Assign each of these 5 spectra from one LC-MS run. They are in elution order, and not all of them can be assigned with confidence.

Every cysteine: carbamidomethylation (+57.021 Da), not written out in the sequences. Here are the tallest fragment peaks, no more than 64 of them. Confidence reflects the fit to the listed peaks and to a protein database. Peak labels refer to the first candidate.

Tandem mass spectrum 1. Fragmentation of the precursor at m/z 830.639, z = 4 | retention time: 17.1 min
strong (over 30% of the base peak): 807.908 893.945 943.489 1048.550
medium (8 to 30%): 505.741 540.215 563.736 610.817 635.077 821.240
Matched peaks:
| m/z | ion |
|---|---|
| 807.91 | y13++ |
| 893.95 | y15++ +AT |
| 943.49 | y16++ +V |
| 1048.55 | y18++ +PL |
| 563.74 | b11-H3PO4++ |
Sequences that fit:
  GSAS(ph)PHKSS(ph)PQPLVATPSQHHQQQQQQIK (0.30)
  GSASPHKS(ph)S(ph)PQPLVATPSQHHQQQQQQIK (0.05)
  GSAS(ph)PHKS(ph)SPQPLVATPSQHHQQQQQQIK (0.05)
  GS(ph)ASPHKSS(ph)PQPLVATPSQHHQQQQQQIK (0.05)
  other (0.55)
The site of the modification is ambiguous.

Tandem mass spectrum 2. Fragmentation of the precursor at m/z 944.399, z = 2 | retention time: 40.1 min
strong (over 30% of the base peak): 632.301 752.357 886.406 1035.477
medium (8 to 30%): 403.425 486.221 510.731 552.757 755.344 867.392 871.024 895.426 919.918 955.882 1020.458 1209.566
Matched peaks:
| m/z | ion |
|---|---|
| 752.36 | y6 |
| 867.39 | y7 +D |
| 1035.48 | y9 +PA |
| 552.76 | y10-H3PO4++ |
| 755.34 | b8-H3PO4 |
| 895.43 | prec-H3PO4++ |
Sequences that fit:
  HSGGFLSS(ph)PADFSQENK (0.70)
  HS(ph)GGFLSSPADFSQENK (0.10)
  HSGGFLS(ph)SPADFSQENK (0.10)
The site of the modification is ambiguous.

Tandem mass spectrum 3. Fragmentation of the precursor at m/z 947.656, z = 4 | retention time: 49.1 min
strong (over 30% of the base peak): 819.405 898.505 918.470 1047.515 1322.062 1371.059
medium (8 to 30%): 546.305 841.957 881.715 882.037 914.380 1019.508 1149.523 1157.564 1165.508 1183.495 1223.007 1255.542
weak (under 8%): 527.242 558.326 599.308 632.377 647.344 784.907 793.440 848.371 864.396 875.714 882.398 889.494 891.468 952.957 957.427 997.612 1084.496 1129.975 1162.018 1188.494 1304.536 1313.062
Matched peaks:
| m/z | ion |
|---|---|
| 891.47 | y8 |
| 1371.06 | y23++ |
| 914.38 | y23+++ |
| 546.31 | b4 |
| 647.34 | b5 +T |
| 819.41 | b7 +GD |
| 918.47 | b8 +V |
| 1047.52 | b9 +E |
| 864.40 | y15-H3PO4++ |
| 957.43 | y16-H3PO4++ |
| 1129.98 | y19-H3PO4++ |
| 1165.51 | y20-H3PO4++ |
| 1223.01 | y21-H3PO4++ |
| 1322.06 | y23-H3PO4++ |
Sequences that fit:
  REFITGDVEPTDAESEWHS(ph)ENEEEEKLAGDMK (0.75)
  REFITGDVEPTDAES(ph)EWHSENEEEEKLAGDMK (0.15)
The site of the modification is ambiguous.

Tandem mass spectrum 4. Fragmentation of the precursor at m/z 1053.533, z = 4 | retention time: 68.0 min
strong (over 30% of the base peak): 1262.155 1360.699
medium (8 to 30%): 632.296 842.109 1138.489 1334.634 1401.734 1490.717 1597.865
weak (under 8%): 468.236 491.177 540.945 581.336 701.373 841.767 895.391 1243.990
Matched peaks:
| m/z | ion |
|---|---|
| 1401.73 | y12 |
| 701.37 | y12++ |
| 1597.87 | y14 +PV |
| 1262.16 | y23++ |
| 841.77 | y23+++ |
| 1360.70 | y25-NH3++ |
| 468.24 | b5-H2O |
| 581.34 | b6-H2O |
| 842.11 | y23+++ isotope |
Sequences that fit:
  DGVLTLANNVT(ph)PAKDVPPLSETEATPVPIKDMEIAQTQK (0.45)
  DGVLT(ph)LANNVTPAKDVPPLSETEATPVPIKDMEIAQTQK (0.15)
  other (0.40)
The site of the modification is ambiguous.

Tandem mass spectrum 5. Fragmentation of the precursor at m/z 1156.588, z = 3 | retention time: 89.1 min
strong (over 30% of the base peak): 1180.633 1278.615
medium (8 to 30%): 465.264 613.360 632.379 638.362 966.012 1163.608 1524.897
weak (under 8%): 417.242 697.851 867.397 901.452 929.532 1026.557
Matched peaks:
| m/z | ion |
|---|---|
| 613.36 | y5 |
| 867.40 | y7 +SS(ph) |
| 1278.62 | y11 |
| 638.36 | b6 |
| 929.53 | b9 +PPP |
| 465.26 | b9++ |
| 1026.56 | b10 +P |
| 1180.63 | y11-H3PO4 |
Sequences that fit:
  ALRPEAPPPPPPAFSFQEFLPSLNSS(ph)PLDIR (0.45)
  ALRPEAPPPPPPAFSFQEFLPSLNS(ph)SPLDIR (0.10)
  other (0.45)
The site of the modification is ambiguous.

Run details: Taxonomy: Homo sapiens. Sample conditions: strain: MV4-11; material: acute myeloid leukaemia cell line cells; health: acute myeloid leukaemia; treatment: cytarabine; dose: 2 µM; time: 2 h; extract: phosphopeptide enrichment (TiO2). Proteins were subjected to digestion with trypsin. Run on Q Exactive.